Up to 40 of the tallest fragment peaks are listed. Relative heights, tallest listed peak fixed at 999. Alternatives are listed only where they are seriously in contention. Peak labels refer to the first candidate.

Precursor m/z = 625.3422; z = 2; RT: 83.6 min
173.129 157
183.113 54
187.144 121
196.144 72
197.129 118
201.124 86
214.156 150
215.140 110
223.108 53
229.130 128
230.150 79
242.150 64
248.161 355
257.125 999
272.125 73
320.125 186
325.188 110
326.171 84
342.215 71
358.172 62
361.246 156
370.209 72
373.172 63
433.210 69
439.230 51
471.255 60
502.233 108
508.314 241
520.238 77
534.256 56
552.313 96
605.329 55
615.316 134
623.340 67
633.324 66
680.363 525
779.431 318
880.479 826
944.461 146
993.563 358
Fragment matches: 173.129 (internal TV-CO), 183.113 (internal TV-H2O), 187.144 (internal IT-CO), 197.129 (internal IT-H2O), 201.124 (internal TV), 214.156 (internal QI-CO), 215.140 (internal IT), 229.130 (a3+), 230.150 (y2-H2O+), 242.150 (internal QI), 248.161 (y2+), 257.125 (b3+), 272.125 (internal VGD), 320.125 (internal GDF), 342.215 (a4+), 361.246 (y3+), 370.209 (b4+), 373.172 (internal TVGD), 433.210 (internal GDFI), 471.255 (b5+), 508.314 (y4+), 552.313 (b6-H2O+), 605.329 (y5-H2O+), 623.340 (y5+), 680.363 (y6+), 779.431 (y7+), 880.479 (y8+), 993.563 (y9+)
Assignment: GAQITVGDFITK - firm
PTMs: none; Share of listed intensity explained: 85%; Cleavages seen: 8 of 11; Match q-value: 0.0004; From protein: Formate/nitrite transporter family member (THAPSDRAFT_3393, B8BXN4); Residues the ladder does not order: G1-Q3, T11-K12

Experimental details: Experimental condition: organism: Thalassiosira pseudonana; strain: CCMP1335; material: whole cells; treatment: cobalt added (no zinc); time: log phase; medium: EDTA-buffered trace metal seawater medium. The digest was prepared with trypsin. Data were collected on Q Exactive.